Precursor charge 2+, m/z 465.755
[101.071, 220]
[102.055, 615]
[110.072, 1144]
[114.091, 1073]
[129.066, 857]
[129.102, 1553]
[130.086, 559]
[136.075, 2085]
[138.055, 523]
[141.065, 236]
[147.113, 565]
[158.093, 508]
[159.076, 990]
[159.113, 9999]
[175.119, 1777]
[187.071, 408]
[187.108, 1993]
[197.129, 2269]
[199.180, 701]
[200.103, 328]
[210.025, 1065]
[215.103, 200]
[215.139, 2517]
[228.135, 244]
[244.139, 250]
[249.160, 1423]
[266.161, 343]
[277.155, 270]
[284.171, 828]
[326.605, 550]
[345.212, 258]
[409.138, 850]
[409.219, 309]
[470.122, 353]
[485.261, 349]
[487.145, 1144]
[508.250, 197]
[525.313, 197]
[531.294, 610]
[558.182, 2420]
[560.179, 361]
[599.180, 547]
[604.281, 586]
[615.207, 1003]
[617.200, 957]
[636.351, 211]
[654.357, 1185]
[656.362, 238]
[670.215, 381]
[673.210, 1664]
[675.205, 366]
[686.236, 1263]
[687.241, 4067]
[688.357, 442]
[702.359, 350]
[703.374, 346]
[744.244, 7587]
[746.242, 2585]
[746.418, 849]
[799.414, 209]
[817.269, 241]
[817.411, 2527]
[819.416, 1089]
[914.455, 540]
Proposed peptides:
1. IYEQLHK [0.98]
PTMs: none | Formula: C43H67N11O12 | Calculated mass: 929.4971 Da | Share of listed intensity explained: 20% | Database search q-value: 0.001 | From protein: Dynein heavy chain at 16F (Dhc16F, Q9VWZ3) | Protein positions: 325-331 | Species: Drosophila melanogaster
Marked peaks: 101.07 [imm(Q)], 102.06 [imm(E)], 110.07 [imm(H)], 129.10 [y1-18], 130.09 [y1-17], 136.08 [imm(Y)], 147.11 [y1], 249.16 [a2], 266.16 [y2-18], 277.16 [b2], 284.17 [y2], 409.22 [y6(2+)], 525.31 [y4], 636.35 [y5-18], 654.36 [y5], 799.41 [y6-18], 817.41 [y6]

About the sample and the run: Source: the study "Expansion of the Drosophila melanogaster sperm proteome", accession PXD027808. Sample origin: Drosophila melanogaster. Recorded for this sample: strain: w1118; material: sperm from seminal vesicles; time: 7 days old; medium: cornmeal medium. The enzyme used for digestion was trypsin. Instrument used: Q Exactive.